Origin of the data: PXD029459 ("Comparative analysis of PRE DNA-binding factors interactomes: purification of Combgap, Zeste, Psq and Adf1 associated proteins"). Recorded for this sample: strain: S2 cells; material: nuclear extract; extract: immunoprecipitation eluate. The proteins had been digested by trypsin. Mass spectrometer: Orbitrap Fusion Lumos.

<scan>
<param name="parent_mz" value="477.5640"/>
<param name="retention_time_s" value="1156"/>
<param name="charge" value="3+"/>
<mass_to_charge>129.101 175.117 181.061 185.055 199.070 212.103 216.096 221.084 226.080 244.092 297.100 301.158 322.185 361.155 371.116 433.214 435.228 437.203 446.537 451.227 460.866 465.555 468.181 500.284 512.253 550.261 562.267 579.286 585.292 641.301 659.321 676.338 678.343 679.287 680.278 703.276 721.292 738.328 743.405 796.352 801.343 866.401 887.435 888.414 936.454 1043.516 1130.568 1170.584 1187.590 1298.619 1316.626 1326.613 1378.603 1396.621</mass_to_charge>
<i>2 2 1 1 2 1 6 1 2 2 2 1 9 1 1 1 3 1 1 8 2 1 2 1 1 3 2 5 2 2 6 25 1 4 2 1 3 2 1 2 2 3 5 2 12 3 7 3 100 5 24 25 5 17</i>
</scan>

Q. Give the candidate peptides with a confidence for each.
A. NEGSRPNPQEFR (confidence 0.99)

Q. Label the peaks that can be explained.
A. 1187.590 -> y10 | 676.338 -> y5 | 1316.626 -> y11 | 322.185 -> y2 | 451.227 -> y3 | 1130.568 -> y9 | 216.096 -> a2 | 659.321 -> y5-NH3 | 579.286 -> y4 | 887.435 -> y7 | 1298.619 -> y11-H2O | 562.267 -> y4-NH3 | 175.117 -> y1 | 226.080 -> b2-H2O | 641.301 -> b6 | 244.092 -> b2 | 585.292 -> y10-H2O^2+ | 212.103 -> PN internal | 433.214 -> y3-H2O | 371.116 -> b4-NH3 | 301.158 -> GSR internal

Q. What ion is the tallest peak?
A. The peak at m/z 1187.590 is the ion y10, which here means the last 10 residues (GSRPNPQEFR), charge 1+.

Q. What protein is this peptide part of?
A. IP16022p (CG5792, Q1WWG3), residues 241 to 252.

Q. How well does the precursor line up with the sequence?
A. Against the calculated m/z of 477.5639, the error is +0.2 ppm.